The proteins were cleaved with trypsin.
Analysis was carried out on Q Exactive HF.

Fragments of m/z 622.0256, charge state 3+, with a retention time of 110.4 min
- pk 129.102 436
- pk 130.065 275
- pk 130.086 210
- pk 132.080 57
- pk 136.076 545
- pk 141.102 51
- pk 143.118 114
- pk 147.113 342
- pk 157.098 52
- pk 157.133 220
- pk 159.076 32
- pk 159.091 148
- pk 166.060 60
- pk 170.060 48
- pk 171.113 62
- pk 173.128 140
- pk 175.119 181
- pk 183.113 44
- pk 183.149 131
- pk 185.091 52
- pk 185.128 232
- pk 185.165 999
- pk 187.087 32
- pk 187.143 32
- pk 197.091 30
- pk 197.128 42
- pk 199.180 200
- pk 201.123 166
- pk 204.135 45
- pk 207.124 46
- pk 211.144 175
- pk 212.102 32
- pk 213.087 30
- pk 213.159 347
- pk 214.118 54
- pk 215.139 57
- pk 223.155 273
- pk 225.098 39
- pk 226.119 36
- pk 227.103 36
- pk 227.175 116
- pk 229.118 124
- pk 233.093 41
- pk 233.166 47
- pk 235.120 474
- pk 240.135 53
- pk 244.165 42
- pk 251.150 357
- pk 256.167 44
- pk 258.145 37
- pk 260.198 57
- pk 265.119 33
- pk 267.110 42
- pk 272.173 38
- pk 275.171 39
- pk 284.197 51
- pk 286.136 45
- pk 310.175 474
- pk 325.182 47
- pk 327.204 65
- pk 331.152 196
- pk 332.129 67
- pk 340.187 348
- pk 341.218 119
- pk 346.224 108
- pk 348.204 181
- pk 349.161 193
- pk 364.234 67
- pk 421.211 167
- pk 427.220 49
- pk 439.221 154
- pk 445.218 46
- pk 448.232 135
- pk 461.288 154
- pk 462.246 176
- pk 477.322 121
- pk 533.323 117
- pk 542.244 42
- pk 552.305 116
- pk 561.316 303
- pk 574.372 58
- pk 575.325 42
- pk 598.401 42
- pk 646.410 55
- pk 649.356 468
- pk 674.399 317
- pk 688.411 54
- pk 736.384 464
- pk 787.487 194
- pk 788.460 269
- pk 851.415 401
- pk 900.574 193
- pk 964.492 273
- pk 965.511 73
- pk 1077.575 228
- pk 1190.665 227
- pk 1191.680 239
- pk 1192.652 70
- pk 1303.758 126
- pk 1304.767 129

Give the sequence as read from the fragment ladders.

The precursor ion (m/z 622.0256, charge 3+) has a neutral mass of 1863.055 Da.

The y series is read from the C-terminus and starts from water plus a proton (19.018):
y1 147.113: +128.095 = K
y2 310.175: +163.062 = Y
y3 439.221: +129.046 = E
y4 552.305: +113.084 = L/I
y5 649.356: +97.051 = P
y6 736.384: +87.028 = S
y7 851.415: +115.031 = D
y8 964.492: +113.077 = L/I
y9 1077.575: +113.083 = L/I
y10 1190.665: +113.090 = L/I
y11 1303.758: +113.093 = L/I
From the last y ion to the whole peptide (MH+): 560.30 = a gap of unknown composition

b ions read from the N-terminal end; the starting point is a proton (1.007):
b2 213.159: +212.152 = a gap (could be L/I + V, in either order)
b3 327.204: +114.045 = N
b5 561.316: +234.112 = a gap (could be A + Y, or F + S, or H + P, in either order)
b6 674.399: +113.083 = L/I
b7 787.487: +113.088 = L/I
b8 900.574: +113.087 = L/I

These singly charged ions give only part of the sequence: <212.152>N<234.112>LLLLDSPLEYK. Read L as L or I.

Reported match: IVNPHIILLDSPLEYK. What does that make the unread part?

- IV: calculated 212.152, observed 212.152
- PH: calculated 234.112, observed 234.112
Peptide mass: 1863.051 Da (calculated).

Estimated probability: 99%
Fragment assignments: y1-H2O (129.102); y1-NH3 (130.086); imm Y (136.076); y1 (147.113); internal SP-CO (157.098); internal PL-CO (183.149); internal SP (185.091); a2 (185.165); internal II-CO (199.180); internal LD-CO (201.123); internal PH-CO (207.124); internal PL (211.144); internal NP (212.102); b2 (213.159); internal VN (214.118); internal HI-CO (223.155); internal II (227.175); internal LD (229.118); internal PH (235.120); internal HI (251.150); y2 (310.175); y5^2 (325.182); b3 (327.204); internal PLE (340.187); internal PHI (348.204); internal NPH (349.161); internal HII (364.234); y3-H2O (421.211); internal SPLE (427.220); y3 (439.221); internal VNPH (448.232); internal PHII (461.288); internal NPHI (462.246); internal HIIL (477.322); a5 (533.323); y4 (552.305); b5 (561.316); internal PHIIL (574.372); y5 (649.356); b6 (674.399); y6 (736.384); b7 (787.487); y7 (851.415); b8 (900.574); y8 (964.492); y9 (1077.575); y10 (1190.665); y11 (1303.758); y11 13C (1304.767)